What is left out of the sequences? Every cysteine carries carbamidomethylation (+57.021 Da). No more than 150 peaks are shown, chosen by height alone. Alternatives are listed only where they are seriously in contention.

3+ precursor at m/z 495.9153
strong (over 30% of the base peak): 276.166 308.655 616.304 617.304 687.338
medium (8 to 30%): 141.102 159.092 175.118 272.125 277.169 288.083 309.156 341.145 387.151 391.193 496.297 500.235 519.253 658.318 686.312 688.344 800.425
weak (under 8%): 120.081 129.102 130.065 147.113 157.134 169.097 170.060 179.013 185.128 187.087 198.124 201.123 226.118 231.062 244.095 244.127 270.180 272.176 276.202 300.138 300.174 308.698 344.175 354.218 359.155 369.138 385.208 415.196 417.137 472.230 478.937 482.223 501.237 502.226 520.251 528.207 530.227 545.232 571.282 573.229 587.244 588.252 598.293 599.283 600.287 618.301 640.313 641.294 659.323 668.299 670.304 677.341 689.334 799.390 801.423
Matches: {"LWDDGVIAPQDTR": 0.99}
Modifications: none
Chemical formula: C65H100N18O22
Intensity explained: 82%
Bonds covered: 11 of 12
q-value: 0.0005
Organism: Legionella pneumophila
Order not fixed by the main ion series: L1-W2
Assignments: 175.118 is y1 | 276.166 is y2 | 391.193 is y3 | 519.253 is y4 | 616.304 is y5 | 308.655 is y5²⁺ | 687.338 is y6 | 344.175 is y6²⁺ | 800.425 is y7 | 300.174 is b2 | 415.196 is b3 | 530.227 is b4 | 587.244 is b5 | 686.312 is b6 | 799.390 is b7 | 501.237 is y4-H2O | 502.226 is y4-NH3 | 598.293 is y5-H2O | 599.283 is y5-NH3 | 300.138 is y5-NH3²⁺ | 668.299 is b6-H2O | 272.176 is a2 | 658.318 is a6 | 141.102 is internal-AP-CO | 157.134 is internal-IA-CO | 169.097 is internal-AP | 185.128 is internal-IA | 198.124 is internal-PQ-CO | 226.118 is internal-PQ | 231.062 is internal-DD | 244.095 is internal-QD | 270.180 is internal-GVI | 272.125 is internal-DGV | 288.083 is internal-DDG | 341.145 is internal-PQD | 385.208 is internal-DGVI | 387.151 is internal-DDGV | 417.137 is internal-WDD | 159.092 is Imm-W | 277.169 is y2+i | 309.156 is y5²⁺+i | 520.251 is y4+i | 588.252 is b5+i | 600.287 is y5-NH3+i | 617.304 is y5+i | 659.323 is a6+i | 688.344 is y6+i | 801.423 is y7+i

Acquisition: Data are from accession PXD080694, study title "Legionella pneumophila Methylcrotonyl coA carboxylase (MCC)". The study covers Legionella pneumophila subsp. pneumophila and Legionella pneumophila subsp. pneumophila str. Philadelphia 1. StrepXT affinity purification, SDS-PAGE, gel band excision, digestion, LC-MS/MS on Orbitrap Exploris 240. Conditions of this sample: strain: Philadelphia 1 (ATCC 33152); extract: StrepXT affinity purification, SDS-PAGE gel band. Digestion protease: trypsin. The mass spectrometer used for acquisition was Orbitrap Exploris 240.